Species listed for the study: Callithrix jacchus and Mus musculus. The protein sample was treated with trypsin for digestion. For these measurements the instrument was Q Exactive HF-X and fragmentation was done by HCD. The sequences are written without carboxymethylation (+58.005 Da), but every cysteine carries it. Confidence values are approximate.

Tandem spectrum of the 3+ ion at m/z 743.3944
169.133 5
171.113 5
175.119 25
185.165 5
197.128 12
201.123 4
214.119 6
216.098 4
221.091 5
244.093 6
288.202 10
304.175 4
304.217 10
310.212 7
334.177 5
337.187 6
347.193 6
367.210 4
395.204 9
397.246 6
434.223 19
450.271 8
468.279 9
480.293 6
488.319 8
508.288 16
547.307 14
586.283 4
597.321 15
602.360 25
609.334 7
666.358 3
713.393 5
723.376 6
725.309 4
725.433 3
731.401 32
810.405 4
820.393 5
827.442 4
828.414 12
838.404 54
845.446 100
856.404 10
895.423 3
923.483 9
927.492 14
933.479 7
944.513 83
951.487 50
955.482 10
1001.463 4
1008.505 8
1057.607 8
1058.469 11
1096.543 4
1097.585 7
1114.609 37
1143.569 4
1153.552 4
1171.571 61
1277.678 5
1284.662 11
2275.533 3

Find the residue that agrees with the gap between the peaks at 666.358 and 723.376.
Gap 57.018: glycine (G), residue mass 57.021.

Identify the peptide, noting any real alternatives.
IGSHITGGDIYGIVNENSLIR
Probability correct: 0.99
Could also be: -

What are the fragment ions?
175.119 = y(1); 288.202 = y(2); 488.319 = y(4); 602.360 = y(5); 731.401 = y(6); 845.446 = y(7); 944.513 = y(8); 1057.607 = y(9); 1114.609 = y(10); 1277.678 = y(11); 171.113 = b(2); 395.204 = b(4); 508.288 = b(5); 609.334 = b(6); 666.358 = b(7); 723.376 = b(8); 838.404 = b(9); 951.487 = b(10); 1171.571 = b(12); 586.283 = b(12)++; 1284.662 = b(13); 713.393 = y(6)-H2O; 827.442 = y(7)-H2O; 828.414 = y(7)-NH3; 927.492 = y(8)-NH3; 1097.585 = y(10)-NH3; 820.393 = b(9)-H2O; 933.479 = b(10)-H2O; 1096.543 = b(11)-H2O; 1153.552 = b(12)-H2O; 367.210 = a(4); 480.293 = a(5); 810.405 = a(9); 1143.569 = a(12); 201.123 = int. SL; 214.119 = int. VN; 216.098 = int. TGG; 221.091 = int. YG; 244.093 = int. NE; 334.177 = int. IYG

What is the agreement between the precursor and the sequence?
Calculated m/z 743.3938 implies an error of +0.8 ppm.

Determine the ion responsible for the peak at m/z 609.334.
The ion at m/z 609.334 is b(6), corresponding to the first 6 residues (IGSHIT), charge 1+.